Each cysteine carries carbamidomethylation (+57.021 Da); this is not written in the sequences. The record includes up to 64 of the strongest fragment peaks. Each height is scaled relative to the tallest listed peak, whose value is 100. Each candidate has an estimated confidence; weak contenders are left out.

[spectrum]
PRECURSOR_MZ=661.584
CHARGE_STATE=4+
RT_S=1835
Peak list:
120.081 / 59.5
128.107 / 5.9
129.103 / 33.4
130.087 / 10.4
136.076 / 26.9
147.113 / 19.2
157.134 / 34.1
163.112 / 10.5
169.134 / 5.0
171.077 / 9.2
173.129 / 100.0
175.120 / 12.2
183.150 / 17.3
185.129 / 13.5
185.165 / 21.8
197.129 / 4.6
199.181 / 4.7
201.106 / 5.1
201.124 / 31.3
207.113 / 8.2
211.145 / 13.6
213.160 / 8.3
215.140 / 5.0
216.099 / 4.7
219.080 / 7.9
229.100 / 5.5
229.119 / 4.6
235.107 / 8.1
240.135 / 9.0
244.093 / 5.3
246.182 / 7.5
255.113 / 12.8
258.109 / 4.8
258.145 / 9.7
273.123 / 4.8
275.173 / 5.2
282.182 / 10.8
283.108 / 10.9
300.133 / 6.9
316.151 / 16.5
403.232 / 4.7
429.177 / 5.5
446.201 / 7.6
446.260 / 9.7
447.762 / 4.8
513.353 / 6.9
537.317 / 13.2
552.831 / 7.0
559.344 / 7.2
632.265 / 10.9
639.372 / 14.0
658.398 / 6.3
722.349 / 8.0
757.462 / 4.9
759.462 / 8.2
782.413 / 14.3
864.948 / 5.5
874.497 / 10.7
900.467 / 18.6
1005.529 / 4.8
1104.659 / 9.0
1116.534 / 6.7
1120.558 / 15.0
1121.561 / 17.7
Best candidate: (+42.01)-QFQADFTSLSDQEPLHVAQALQK - less likely
Observed mass: 2642.307 Da
Fragment assignments: 120.08 -> F immonium; 129.10 -> y1-H2O; 130.09 -> y1-NH3; 147.11 -> y1; 171.08 -> b1; 258.15 -> y2-NH3; 275.17 -> y2; 300.13 -> b2-H2O; 316.15 -> LSD internal; 429.18 -> b3-NH3; 446.20 -> b3; 447.76 -> y8++; 552.83 -> y10++; 632.27 -> b5; 658.40 -> y6; 757.46 -> y7; 782.41 -> y14++; 1104.66 -> y10

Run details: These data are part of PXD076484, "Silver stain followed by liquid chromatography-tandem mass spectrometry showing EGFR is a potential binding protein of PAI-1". The sample analysed here came from Homo sapiens. Sample details: strain: Panc-1; material: pancreatic ductal adenocarcinoma cells; treatment: pull-down with bait Flag-PAI-1; extract: anti-Flag immunoprecipitate. The protease here was trypsin. Spectra were acquired by HCD fragmentation; the instrument was Q Exactive Plus.